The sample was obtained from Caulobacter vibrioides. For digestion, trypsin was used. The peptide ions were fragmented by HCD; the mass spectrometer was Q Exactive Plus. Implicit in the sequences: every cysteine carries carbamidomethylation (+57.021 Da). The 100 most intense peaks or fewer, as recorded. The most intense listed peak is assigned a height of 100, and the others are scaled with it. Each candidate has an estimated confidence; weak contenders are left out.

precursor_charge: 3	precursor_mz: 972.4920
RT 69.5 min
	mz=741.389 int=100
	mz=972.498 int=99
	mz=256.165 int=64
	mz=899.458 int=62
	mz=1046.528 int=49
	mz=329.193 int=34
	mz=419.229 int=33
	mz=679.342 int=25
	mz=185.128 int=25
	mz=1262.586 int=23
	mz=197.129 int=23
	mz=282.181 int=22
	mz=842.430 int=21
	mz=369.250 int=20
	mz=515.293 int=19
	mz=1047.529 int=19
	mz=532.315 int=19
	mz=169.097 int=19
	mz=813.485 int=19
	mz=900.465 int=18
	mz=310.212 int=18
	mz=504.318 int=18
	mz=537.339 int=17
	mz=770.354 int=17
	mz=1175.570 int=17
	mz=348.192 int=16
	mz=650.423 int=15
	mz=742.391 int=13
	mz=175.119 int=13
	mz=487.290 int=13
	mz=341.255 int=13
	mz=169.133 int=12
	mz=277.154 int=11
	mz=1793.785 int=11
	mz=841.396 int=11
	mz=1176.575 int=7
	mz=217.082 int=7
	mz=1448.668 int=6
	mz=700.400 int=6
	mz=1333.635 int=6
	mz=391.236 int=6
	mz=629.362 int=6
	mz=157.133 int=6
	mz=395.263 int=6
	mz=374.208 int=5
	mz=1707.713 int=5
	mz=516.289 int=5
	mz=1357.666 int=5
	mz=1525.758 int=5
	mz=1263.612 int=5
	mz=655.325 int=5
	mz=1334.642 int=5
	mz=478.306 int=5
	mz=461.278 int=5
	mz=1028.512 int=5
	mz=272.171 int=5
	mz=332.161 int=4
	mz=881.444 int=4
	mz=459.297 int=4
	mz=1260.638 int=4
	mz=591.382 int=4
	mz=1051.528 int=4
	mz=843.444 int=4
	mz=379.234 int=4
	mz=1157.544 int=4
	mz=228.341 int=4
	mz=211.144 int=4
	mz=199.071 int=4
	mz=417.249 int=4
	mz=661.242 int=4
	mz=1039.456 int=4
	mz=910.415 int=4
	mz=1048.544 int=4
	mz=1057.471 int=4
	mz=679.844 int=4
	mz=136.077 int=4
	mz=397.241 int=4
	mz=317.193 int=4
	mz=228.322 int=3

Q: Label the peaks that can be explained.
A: y1 at 175.12, y2 at 272.17, y3 at 329.19, y5 at 515.29, y7 at 741.39, y8 at 842.43, y9 at 899.46, y10 at 1046.53, y11 at 1175.57, y12 at 1262.59, y13 at 1333.64, y14 at 1448.67, y17 at 1793.79, b2 at 185.13, b3 at 256.17, b4 at 369.25, b5 at 532.32, b6 at 629.36, b7 at 700.40, b8 at 813.49, y9-H2O at 881.44, y10-H2O at 1028.51, y26-NH3 2+ at 1357.67, a2 at 157.13, a4 at 341.26, a5 at 504.32, precursor 3+ at 972.50, int PA at 169.10, int PV-CO at 169.13, int PV at 197.13, int SE-H2O at 199.07, int IP at 211.14, int SE at 217.08, int LY at 277.15, int PAI at 282.18, int IPV at 310.21, int YPA at 332.16, int ALY at 348.19, int LYP at 374.21, int PAIP at 379.23, int AALY at 419.23, int PAIPVI at 591.38, int PVISEE at 655.33, imm(Y) at 136.08, y7 iso1 at 742.39, y9 iso1 at 900.47, y10 iso1 at 1047.53, y11 iso1 at 1176.58, y13 iso1 at 1334.64

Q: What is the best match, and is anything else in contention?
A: LAALYPAIPVISEEDASEFGTPESVGPR, probability 0.99

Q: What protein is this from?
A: 3'(2'),5'-bisphosphate nucleotidase CysQ (cysQ, A0A0H3CCK9), residues 63 to 90.